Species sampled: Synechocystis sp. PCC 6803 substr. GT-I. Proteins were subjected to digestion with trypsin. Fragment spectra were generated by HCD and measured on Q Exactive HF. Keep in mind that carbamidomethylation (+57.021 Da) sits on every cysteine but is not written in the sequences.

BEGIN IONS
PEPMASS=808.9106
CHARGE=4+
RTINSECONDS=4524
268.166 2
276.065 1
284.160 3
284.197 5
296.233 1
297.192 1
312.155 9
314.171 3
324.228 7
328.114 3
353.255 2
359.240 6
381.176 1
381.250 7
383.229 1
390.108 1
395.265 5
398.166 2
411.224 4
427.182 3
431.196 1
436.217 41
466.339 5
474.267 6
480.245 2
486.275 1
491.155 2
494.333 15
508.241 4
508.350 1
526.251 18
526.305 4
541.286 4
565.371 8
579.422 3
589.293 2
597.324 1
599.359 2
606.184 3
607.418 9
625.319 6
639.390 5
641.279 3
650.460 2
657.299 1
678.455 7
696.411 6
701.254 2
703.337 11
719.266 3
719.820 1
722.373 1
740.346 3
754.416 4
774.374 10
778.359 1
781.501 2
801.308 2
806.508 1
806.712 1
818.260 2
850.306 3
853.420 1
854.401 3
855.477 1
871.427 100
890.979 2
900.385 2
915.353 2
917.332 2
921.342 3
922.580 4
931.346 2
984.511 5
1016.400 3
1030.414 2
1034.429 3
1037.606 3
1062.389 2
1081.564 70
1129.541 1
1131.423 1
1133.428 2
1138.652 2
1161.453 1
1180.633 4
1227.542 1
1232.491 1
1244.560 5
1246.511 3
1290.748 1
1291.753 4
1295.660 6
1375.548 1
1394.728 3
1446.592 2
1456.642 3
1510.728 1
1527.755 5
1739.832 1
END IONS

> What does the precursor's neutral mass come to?
M = (m/z − 1.00728) × 4 = 3231.613 Da.

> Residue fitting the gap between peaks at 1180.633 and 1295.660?
The interval measures 115.027 and matches aspartate (D), residue mass 115.027.

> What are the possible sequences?
LGIPIIAMLDTNCDPDVVDVPIPANDDAIR (99%)

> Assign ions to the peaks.
internal-GIP at 268.166 | internal-CD at 276.065 | b3+ at 284.197 | internal-PDV at 312.155 | internal-DVV at 314.171 | internal-IPI at 324.228 | internal-DPD at 328.114 | a4+ at 353.255 | y3+ at 359.240 | b4+ at 381.250 | internal-NCD at 390.108 | internal-PIIA at 395.265 | internal-PAND at 398.166 | internal-PDVV at 411.224 | internal-DPDV at 427.182 | internal-AMLD at 431.196 | y8++ at 436.217 | a5+ at 466.339 | y4+ at 474.267 | internal-DTNC at 491.155 | b5+ at 494.333 | internal-PDVVD at 526.251 | internal-PIIAM at 526.305 | y10++ at 541.286 | a6+ at 579.422 | y5+ at 589.293 | b6+ at 607.418 | internal-PDVVDV at 625.319 | internal-PIIAML at 639.390 | a7+ at 650.460 | b7+ at 678.455 | y6+ at 703.337 | y7+ at 774.374 | y8-H2O+ at 853.420 | y8-NH3+ at 854.401 | y8+ at 871.427 | b9+ at 922.580 | y9+ at 984.511 | b10+ at 1037.606 | y10+ at 1081.564 | b11+ at 1138.652 | y11+ at 1180.633 | y12+ at 1295.660 | y13+ at 1394.728 | b14-NH3+ at 1510.728 | b14+ at 1527.755 | b16+ at 1739.832

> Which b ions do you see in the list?
b3, b4, b5, b6, b7, b9, b10, b11, b14 and b16.

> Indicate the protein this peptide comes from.
Small ribosomal subunit protein uS2 (rpsB, P74071), residues 179 to 208.